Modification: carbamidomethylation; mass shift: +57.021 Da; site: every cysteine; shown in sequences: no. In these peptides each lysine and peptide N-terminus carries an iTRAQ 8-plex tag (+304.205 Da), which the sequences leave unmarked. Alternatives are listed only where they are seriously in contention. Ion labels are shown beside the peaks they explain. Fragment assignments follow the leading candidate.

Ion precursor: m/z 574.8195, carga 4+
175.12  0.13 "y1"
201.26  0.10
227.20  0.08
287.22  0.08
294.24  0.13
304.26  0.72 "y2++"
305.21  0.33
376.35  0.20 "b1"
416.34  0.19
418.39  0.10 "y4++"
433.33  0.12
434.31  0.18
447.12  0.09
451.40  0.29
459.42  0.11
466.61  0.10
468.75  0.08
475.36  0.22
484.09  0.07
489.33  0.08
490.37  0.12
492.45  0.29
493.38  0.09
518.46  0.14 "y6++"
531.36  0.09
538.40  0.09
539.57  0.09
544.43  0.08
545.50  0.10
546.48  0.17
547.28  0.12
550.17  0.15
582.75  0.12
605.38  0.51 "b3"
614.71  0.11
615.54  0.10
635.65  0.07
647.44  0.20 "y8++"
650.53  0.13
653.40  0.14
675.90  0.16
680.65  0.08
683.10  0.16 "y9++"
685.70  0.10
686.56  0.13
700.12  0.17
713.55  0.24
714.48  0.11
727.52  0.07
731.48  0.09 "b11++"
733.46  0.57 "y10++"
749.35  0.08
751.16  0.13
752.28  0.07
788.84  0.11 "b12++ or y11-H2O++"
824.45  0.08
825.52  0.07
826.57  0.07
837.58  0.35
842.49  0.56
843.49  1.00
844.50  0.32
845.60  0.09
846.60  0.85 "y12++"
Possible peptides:
1. ATQPETAEEVTDLKR: 0.99
Modified residues: only the fixed ones | Precursor error: -1.9 ppm | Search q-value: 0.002 | Measured neutral mass: 2295.249 Da | Residues the ladder does not order: T2-Q3, P4-E5, V10-T11, D12-L13

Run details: Sample from Rattus rattus. Conditions of this sample: material: INS-1E insulinoma cells; strain: INS-1E. Cleaved with trypsin. The mass spectrometer used was LTQ Orbitrap Velos, with CID as the fragmentation method. MS2 resolution: low (0.5 m/z tolerance).